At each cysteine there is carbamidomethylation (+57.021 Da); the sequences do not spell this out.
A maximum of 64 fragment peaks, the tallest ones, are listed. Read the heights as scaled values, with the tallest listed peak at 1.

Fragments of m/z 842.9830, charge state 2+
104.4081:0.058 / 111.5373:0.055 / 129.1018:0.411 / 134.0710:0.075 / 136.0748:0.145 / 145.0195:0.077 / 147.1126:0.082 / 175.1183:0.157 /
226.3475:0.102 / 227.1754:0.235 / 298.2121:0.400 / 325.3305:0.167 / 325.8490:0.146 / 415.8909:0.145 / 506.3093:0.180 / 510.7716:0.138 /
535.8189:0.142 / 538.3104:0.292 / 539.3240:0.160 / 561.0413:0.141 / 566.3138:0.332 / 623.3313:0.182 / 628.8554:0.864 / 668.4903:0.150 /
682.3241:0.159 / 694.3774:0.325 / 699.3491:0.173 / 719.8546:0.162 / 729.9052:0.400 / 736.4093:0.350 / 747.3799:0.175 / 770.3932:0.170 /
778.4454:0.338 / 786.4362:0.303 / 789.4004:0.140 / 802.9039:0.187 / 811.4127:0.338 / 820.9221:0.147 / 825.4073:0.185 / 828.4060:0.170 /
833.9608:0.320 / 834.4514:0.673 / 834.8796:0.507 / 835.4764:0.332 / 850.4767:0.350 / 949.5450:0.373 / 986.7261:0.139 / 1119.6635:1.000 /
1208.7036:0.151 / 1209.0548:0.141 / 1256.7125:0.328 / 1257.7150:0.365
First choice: ILAMHGLVSKEFLAR
Match confidence: 0.99
Mods: none
Elemental formula: C77H129N21O19S
Error: +1.2 ppm
Bonds covered: 10 of 14
Measured neutral mass: 1683.951 Da
Order not shown by the fragments: S9-E11, F12-A14
Assignments:
ion	m/z
y1	175.1183
y4	506.3093
y7	850.4767
y8	949.5450
y10	1119.6635
y11	1256.7125
y11²⁺	628.8554
y12²⁺	694.3774
y13²⁺	729.9052
y14²⁺	786.4362
b2	227.1754
b3	298.2121
b5	566.3138
b6	623.3313
b7	736.4093
b8	835.4764
parent-H2O²⁺	833.9608
y11+i	1257.7150

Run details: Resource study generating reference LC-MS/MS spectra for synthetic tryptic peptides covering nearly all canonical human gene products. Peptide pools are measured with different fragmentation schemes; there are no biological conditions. Conditions of this sample: run type: standard. Method used for fragmentation: HCD. No biological sample was used; the peptides were synthesised.